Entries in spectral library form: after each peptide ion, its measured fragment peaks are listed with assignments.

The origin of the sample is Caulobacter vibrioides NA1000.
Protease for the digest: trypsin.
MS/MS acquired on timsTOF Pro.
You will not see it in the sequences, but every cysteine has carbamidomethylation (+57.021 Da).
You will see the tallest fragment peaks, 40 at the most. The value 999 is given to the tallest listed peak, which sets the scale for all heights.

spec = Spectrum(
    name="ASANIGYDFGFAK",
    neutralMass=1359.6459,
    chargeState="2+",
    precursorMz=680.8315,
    productMz=[232.135, 269.123, 344.157, 358.213, 368.192, 395.218, 412.219, 429.244, 440.208, 457.239, 470.265, 496.240, 497.282, 499.247, 569.309, 587.282, 588.303, 595.303, 668.841, 671.822, 684.333, 686.342, 692.375, 707.331, 774.406, 789.422, 791.441, 795.448, 846.440, 847.395, 852.464, 893.426, 904.418, 1010.540, 1017.509, 1087.540, 1131.556, 1228.619, 1307.665, 1343.623],
    rel_int=[63, 46, 235, 46, 55, 110, 125, 113, 111, 167, 58, 69, 293, 49, 113, 138, 120, 56, 49, 73, 92, 88, 84, 109, 51, 247, 47, 64, 51, 177, 60, 86, 999, 74, 251, 52, 100, 54, 75, 185],
    assignment=["", "", "b4", "", "", "", "", "a5", "b5-17", "b5", "", "", "", "", "y5", "", "", "", "", "p-18(2+)", "y6", "", "", "", "", "", "", "", "", "y7", "", "", "y8", "", "y9", "", "y10", "", "", ""]
)
Confidence: very strong, 99%

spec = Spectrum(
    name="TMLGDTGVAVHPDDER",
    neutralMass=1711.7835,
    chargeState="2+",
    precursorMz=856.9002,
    productMz=[304.157, 619.276, 631.266, 768.326, 775.360, 867.397, 927.458, 938.432, 945.473, 1082.527, 1083.535, 1094.522, 1195.574, 1367.610, 1409.631, 1480.703, 1611.741, 1693.780, 1712.789],
    rel_int=[31, 10, 141, 93, 15, 33, 13, 41, 24, 20, 29, 25, 53, 32, 16, 57, 10, 43, 999],
    assignment=["y2", "b6", "y5", "y6", "b8", "y7", "b10-18", "y8", "b10", "b11", "", "y10", "y11", "y13", "b14", "y14", "y15", "", "p"]
)
Confidence: very strong, 99%

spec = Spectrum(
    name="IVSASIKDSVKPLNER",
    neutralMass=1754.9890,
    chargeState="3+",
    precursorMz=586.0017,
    productMz=[341.180, 359.188, 406.774, 412.219, 418.204, 419.202, 430.225, 471.761, 530.298, 558.321, 580.003, 580.669, 602.308, 611.314, 628.339, 649.874, 650.373, 694.892, 729.413, 739.400, 754.909, 756.436, 770.406, 788.417, 814.469, 855.505, 916.509, 942.534, 982.557, 1057.563, 1185.656, 1185.663, 1186.652, 1254.740, 1385.780, 1456.817, 1526.825, 1543.846, 1642.913, 1755.992],
    rel_int=[52, 18, 20, 22, 15, 20, 16, 20, 15, 16, 14, 22, 32, 15, 439, 44, 45, 22, 50, 17, 43, 143, 49, 34, 17, 20, 38, 80, 25, 121, 15, 150, 21, 18, 83, 84, 49, 999, 359, 151],
    assignment=["", "", "", "", "y3", "", "", "", "", "", "p-18(3+)", "", "", "y5-17", "y5", "y11(2+)", "y11(2+) isotope", "", "", "", "", "y6", "", "", "b8", "y7", "", "y8", "b10-18", "y9", "y10", "", "y10 isotope", "", "y12", "y13", "y14-17", "y14", "y15", "p"]
)
Confidence: very strong, 99%